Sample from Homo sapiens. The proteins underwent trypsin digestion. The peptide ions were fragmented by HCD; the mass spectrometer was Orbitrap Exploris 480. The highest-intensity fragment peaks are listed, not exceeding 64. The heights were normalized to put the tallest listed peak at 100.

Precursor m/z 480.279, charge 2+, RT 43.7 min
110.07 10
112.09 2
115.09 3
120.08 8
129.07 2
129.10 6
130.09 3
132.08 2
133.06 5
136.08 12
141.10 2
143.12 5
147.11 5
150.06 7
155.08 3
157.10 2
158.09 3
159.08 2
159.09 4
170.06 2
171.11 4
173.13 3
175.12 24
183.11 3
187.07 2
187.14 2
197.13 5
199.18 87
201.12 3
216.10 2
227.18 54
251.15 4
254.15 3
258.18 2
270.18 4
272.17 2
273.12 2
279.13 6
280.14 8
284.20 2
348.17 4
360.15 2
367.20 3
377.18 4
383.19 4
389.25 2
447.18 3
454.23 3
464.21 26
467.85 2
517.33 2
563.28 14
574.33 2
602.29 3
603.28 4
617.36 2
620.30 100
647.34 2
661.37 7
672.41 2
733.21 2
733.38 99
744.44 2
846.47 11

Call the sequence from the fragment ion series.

For precursor m/z 480.279 and charge 2+: neutral mass 958.543 Da.

y series, C-terminal residue first, counted from water plus a proton (19.018):
y1 175.12: +156.10 = R
y3 377.18: +202.06 = maybe A + M, or D + S; order not shown
y4 464.21: +87.03 = S
y5 563.28: +99.07 = V
y6 620.30: +57.02 = G
y7 733.38: +113.08 = L/I
y8 846.47: +113.09 = L/I
Step from the final y ion to the whole peptide (MH+): 113.08 = L/I

That gives LLLGVS<gap 202.06>R; these steps do not settle the rest. Leu and Ile weigh the same, so both are written L.

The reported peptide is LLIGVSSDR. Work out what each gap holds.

SD weighs 202.059, for the gap of 202.06.
Whole peptide: calculated 958.545 Da, measured 958.543.

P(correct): 99%
Assignments: y6 620.30; y7 733.38; a2 199.18; b2 227.18; y4 464.21; y1 175.12; y5 563.28; y8 846.47; internal GV-CO 129.10; internal IG-CO 143.12; internal IG 171.11; y6-NH3 603.28; y3 377.18; internal IGV 270.18; y4-NH3 447.18; y1-NH3 158.09; y7 2+ 367.20; y6-H2O 602.29; y2-NH3 273.12; internal GV 157.10; y3-NH3 360.15; imm R-NH3 112.09; internal LIG 284.20